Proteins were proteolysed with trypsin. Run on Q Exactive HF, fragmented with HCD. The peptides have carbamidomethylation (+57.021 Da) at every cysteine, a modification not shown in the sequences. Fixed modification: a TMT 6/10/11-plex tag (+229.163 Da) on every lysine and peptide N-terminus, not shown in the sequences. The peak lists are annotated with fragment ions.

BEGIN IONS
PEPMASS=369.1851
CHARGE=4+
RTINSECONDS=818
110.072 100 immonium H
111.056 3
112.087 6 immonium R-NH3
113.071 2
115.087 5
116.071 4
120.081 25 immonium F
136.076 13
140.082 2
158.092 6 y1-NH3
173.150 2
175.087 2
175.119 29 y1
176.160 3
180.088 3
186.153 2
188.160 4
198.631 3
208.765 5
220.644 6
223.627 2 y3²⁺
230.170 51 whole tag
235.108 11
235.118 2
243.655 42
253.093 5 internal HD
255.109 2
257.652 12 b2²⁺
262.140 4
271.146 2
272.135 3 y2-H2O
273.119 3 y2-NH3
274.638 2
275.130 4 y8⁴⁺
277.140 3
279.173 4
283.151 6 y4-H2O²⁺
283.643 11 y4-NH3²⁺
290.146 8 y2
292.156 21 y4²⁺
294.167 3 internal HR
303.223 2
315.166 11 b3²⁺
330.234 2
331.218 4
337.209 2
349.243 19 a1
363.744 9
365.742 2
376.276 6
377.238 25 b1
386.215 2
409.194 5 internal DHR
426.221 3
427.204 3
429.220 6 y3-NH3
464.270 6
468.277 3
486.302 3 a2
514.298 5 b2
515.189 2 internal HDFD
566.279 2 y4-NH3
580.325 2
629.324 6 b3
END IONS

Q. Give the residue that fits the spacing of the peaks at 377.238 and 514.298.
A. Delta = 137.060; match: histidine (H) (residue mass 137.059).

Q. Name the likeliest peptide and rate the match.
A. FHDFDHRDR
Probability: 99%